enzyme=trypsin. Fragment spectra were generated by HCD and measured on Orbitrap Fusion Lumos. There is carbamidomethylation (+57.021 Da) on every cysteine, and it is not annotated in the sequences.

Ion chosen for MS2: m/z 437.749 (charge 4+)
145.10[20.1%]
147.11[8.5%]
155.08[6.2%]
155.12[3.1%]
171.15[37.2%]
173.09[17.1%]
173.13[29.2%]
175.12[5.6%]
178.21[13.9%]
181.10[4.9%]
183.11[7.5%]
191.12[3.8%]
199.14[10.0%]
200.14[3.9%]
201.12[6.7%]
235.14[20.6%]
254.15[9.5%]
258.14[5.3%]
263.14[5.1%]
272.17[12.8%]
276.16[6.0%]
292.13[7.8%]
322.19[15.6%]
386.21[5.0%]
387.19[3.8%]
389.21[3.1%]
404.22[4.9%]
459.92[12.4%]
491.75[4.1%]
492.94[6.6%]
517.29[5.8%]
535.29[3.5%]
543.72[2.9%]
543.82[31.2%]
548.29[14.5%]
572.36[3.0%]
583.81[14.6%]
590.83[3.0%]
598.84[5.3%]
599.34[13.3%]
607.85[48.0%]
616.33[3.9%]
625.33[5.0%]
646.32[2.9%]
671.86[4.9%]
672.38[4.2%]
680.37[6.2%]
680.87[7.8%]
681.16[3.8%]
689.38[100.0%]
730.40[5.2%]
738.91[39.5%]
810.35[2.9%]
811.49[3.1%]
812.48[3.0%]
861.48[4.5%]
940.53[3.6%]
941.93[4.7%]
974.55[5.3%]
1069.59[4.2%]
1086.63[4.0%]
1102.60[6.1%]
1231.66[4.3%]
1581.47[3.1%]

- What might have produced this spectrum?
  ATVVYQGERVKIQEK (99%)

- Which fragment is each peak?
  a2 (145.10) | y1 (147.11) | b2-18 (155.08) | int. VV-28 (171.15) | b2 (173.09) | int. TV-28 (173.13) | int. TV-18 (183.11) | int. VV (199.14) | int. TV (201.12) | int. VY-28 (235.14) | b3-18 (254.15) | y2-18 (258.14) | int. VY (263.14) | y2 (276.16) | int. YQ (292.13) | y3-18 (386.21) | y3-17 (387.19) | y11^3 (459.92) | y12^3 (492.94) | y4 (517.29) | y9^2 (543.82) | y10-18^2 (598.84) | y10-17^2 (599.34) | y10^2 (607.85) | y11-18^2 (680.37) | y11-18^2 13C (680.87) | y11^2 (689.38) | y12-17^2 (730.40) | y12^2 (738.91) | y9-17 (1069.59) | y9 (1086.63)

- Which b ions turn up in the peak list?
  b2.